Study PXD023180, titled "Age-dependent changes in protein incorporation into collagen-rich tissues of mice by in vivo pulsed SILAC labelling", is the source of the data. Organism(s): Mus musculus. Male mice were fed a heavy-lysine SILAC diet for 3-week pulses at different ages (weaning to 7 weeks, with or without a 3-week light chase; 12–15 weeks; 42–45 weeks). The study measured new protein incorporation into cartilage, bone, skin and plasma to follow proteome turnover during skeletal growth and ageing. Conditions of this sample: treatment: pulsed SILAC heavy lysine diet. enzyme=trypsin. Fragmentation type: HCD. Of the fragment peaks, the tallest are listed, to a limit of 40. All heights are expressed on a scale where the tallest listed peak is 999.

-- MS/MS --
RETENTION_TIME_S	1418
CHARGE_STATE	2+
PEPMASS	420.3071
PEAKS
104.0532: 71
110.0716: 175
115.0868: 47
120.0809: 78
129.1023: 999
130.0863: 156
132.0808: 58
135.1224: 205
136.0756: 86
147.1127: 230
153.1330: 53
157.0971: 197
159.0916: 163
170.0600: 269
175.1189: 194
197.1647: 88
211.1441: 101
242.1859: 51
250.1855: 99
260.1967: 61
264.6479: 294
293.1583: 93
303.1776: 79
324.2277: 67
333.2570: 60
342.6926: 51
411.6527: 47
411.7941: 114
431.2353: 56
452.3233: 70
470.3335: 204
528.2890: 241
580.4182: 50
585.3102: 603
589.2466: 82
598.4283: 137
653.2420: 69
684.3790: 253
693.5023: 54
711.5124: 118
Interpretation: KIKPLLK (prob. 99%)
Elemental formula: C41H78N10O8
Explained intensity: 37%
Cleavages seen: 5 of 6
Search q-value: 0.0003
Measured neutral mass: 838.600 Da
Peptide ends: one end was not made by the enzyme
Fragment matches:
y1	147.11
y2	260.20
y4	470.33
y5	598.43
y6	711.51
b2	242.19
b5	580.42
b6	693.50
y1-H2O	129.10
y1-NH3	130.09
y4-H2O	452.32
precursor-NH3²⁺	411.79